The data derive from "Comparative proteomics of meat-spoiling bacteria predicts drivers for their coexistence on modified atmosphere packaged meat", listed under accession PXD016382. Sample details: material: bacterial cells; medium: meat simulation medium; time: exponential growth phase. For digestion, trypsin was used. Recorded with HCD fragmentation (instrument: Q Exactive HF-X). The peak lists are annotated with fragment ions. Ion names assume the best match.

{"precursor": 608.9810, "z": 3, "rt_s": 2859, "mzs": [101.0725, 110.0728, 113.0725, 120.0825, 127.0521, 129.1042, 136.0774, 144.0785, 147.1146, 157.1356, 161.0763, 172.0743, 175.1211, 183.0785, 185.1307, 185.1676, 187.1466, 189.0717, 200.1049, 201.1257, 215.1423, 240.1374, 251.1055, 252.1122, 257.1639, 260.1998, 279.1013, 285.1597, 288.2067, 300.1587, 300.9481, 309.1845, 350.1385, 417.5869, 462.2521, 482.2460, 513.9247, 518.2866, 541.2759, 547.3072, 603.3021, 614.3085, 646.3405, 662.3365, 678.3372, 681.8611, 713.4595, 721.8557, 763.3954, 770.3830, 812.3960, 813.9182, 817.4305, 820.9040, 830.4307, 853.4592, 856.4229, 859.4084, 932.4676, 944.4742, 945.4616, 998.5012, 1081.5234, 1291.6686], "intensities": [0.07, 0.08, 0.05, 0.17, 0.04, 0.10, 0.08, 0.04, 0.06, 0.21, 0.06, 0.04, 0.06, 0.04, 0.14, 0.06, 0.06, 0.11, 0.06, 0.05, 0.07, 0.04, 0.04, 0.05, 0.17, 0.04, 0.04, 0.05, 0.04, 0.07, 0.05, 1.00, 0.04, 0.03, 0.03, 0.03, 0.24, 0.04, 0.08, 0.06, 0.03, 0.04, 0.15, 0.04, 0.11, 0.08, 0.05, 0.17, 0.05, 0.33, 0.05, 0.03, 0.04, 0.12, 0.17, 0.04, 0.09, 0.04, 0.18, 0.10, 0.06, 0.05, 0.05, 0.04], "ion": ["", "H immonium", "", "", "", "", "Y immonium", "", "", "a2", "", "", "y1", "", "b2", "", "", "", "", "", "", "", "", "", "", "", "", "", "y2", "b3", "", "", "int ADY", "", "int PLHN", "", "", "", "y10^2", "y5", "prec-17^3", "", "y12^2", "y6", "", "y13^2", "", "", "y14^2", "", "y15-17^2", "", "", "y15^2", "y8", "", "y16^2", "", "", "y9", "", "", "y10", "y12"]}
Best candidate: LADYAPLHNPAN[+0.9840]AMGIR (secure)
Modified residues: deamidation on N12; Theoretical neutral mass: 1823.8989 Da; Matched intensity: 31%; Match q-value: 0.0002; Observed mass: 1823.921 Da; Stretches of unproven order: P6-L7, P10-A11, A13-G15